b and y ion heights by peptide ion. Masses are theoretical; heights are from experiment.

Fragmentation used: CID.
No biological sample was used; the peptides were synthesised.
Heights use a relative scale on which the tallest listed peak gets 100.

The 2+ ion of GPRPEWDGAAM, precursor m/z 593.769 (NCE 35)
221.095 7 y2
269.143 1 b5^2
292.133 1 y3
311.183 3 b3
349.154 1 y4
408.235 1 b4
419.696 1 b7^2
448.206 1 b8^2
464.181 2 y5
483.725 19 b9^2
519.244 100 b10^2
537.278 4 b5
565.258 3 y10^2
650.260 4 y6
723.357 6 b6
779.303 1 y7
838.384 4 b7
876.356 4 y8
895.406 2 b8
966.443 24 b9
1032.457 1 y9
1037.480 12 b10

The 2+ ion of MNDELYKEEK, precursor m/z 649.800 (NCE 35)
246.091 13 b2
276.155 36 y2
361.118 25 b3
405.198 20 y3
405.224 20 y6^2
469.745 7 y7^2
490.160 15 b4
512.226 1 b8^2
527.259 41 y8^2
533.293 39 y4
584.280 75 y9^2
603.244 12 b5
696.356 83 y5
766.308 14 b6
809.440 57 y6
894.403 15 b7
938.483 54 y7
1023.445 100 b8
1053.510 83 y8
1152.488 42 b9
1167.553 24 y9

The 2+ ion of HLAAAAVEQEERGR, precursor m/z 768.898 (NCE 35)
232.140 11 y2
251.150 40 b2
322.187 13 b3
382.208 2 b8^2
388.242 43 y3
393.224 21 b4
446.238 3 b9^2
452.218 1 y7^2
464.262 40 b5
517.284 47 y4
535.299 37 b6
537.270 3 y9^2
572.789 12 y10^2
575.280 3 b11^2
608.307 20 y11^2
634.367 42 b7
643.826 100 y12^2
646.327 11 y5
653.331 10 b12^2
681.842 15 b13^2
700.368 42 y13^2
763.410 1 b8
774.385 1 y6
891.468 15 b9
903.428 18 y7
1002.496 19 y8
1020.511 45 b10
1073.533 18 y9
1144.571 11 y10
1149.553 55 b11
1215.608 18 y11
1286.645 27 y12
1305.655 18 b12
1362.676 13 b13
1399.729 2 y13

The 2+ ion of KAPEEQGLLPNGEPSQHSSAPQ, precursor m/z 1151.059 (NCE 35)
402.198 1 y4
426.235 1 b4
489.230 1 y5
555.277 3 b5
589.314 1 b11^2
626.289 6 y6
668.300 1 y13^2
682.346 1 b13^2
683.336 4 b6
740.357 3 b7
754.348 1 y7
774.389 1 b15^2
781.384 1 y15^2
838.418 4 b16^2
841.380 2 y8
853.441 15 b8
906.947 6 b17^2
938.433 41 y9
938.445 41 y18^2
950.463 8 b18^2
966.525 75 b9
993.979 11 b19^2
1029.498 69 b20^2
1051.493 24 y20^2
1063.578 3 b10
1067.475 2 y10
1078.024 10 b21^2
1087.011 23 y21^2
1124.497 13 y11
1177.621 6 b11
1234.643 3 b12
1238.540 3 y12
1335.592 100 y13
1363.685 39 b13
1448.676 15 y14
1460.738 1 b14
1547.770 2 b15
1561.760 2 y15
1618.782 7 y16
1675.829 5 b16
1746.841 2 y17
1812.887 4 b17
1875.883 2 y18
1899.920 1 b18
1986.952 1 b19

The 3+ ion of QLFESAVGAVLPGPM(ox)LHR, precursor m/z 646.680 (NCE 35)
213.135 1 y3^2
242.150 3 b2
312.178 1 y2
335.179 2 y5^2
389.218 2 b3
412.216 78 y7^2
425.262 1 y3
468.758 24 y8^2
518.261 7 b4
518.292 7 y9^2
553.811 8 y10^2
572.297 2 y4
582.321 52 y11^2
605.293 2 b5
631.856 25 y12^2
667.374 23 y13^2
669.350 4 y5
676.330 1 b6
710.890 61 y14^2
726.372 5 y6
775.398 35 b7
775.411 35 y15^2
823.424 100 y7
832.420 1 b8
848.946 60 y16^2
882.461 1 b17^2
903.457 5 b9
905.488 3 y17^2
936.508 6 y8
1002.525 8 b10
1035.577 1 y9
1106.614 1 y10
1115.609 2 b11
1163.635 1 y11

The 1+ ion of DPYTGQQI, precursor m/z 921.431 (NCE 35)
376.150 9 b3
388.219 3 y3
445.241 5 y4
477.198 14 b4
534.219 6 b5
546.288 35 y5
662.278 87 b6
709.352 22 y6
790.337 100 b7
806.404 13 y7

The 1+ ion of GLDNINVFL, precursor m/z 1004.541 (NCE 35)
378.239 1 y3
400.183 3 b4
492.282 4 y4
513.267 14 b5
605.366 3 y5
627.310 5 b6
719.409 1 y6
726.378 100 b7
834.436 2 y7
873.446 63 b8
947.520 1 y8

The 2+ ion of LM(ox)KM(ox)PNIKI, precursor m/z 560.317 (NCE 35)
244.166 7 y4^2
260.197 25 y2
261.127 26 b2
317.159 2 b5^2
366.210 1 y6^2
373.281 5 y3
374.180 5 b6^2
389.222 17 b3
430.257 30 y7^2
430.722 30 b7^2
487.324 10 y4
494.770 100 b8^2
503.775 100 y8^2
536.257 30 b4
584.377 44 y5
633.310 2 b5
731.412 27 y6
747.353 8 b6
859.507 58 y7
860.437 68 b7
988.532 2 b8
1006.542 1 y8

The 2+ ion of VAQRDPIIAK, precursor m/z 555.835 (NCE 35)
171.113 2 b2
218.150 10 y2
271.189 1 y5^2
299.171 1 b3
328.703 1 y6^2
331.234 10 y3
334.180 1 b6^2
390.722 2 b7^2
444.318 1 y4
447.264 3 b8^2
455.272 4 b4
470.782 3 y8^2
482.782 3 b9^2
506.301 3 y9^2
541.371 88 y5
570.299 100 b5
656.398 2 y6
667.352 2 b6
780.436 21 b7
812.499 1 y7
893.520 28 b8
940.557 5 y8
964.557 18 b9
1011.595 1 y9

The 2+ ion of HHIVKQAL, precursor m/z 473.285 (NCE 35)
203.139 3 y2
230.150 1 y4^2
244.142 1 b4^2
275.125 41 b2
308.190 1 b5^2
331.198 5 y3
372.219 14 b6^2
388.209 9 b3
404.756 100 y7^2
407.738 39 b7^2
459.293 11 y4
487.278 19 b4
558.361 16 y5
615.373 12 b5
671.445 48 y6
743.431 3 b6
808.504 7 y7
814.468 1 b7

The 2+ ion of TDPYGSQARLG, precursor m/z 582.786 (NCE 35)
189.123 1 y2
217.082 2 b2
272.664 1 y5^2
314.135 1 b3
316.180 1 y6^2
344.690 1 y7^2
345.224 2 y3
416.262 4 y4
426.222 1 y8^2
474.749 100 y9^2
477.198 2 b4
488.728 4 b9^2
532.262 3 y10^2
534.219 2 b5
544.320 2 y5
545.270 11 b10^2
621.251 1 b6
631.352 3 y6
688.374 10 y7
749.310 2 b7
820.347 2 b8
851.437 3 y8
948.490 7 y9
976.448 3 b9
1063.517 1 y10
1089.532 1 b10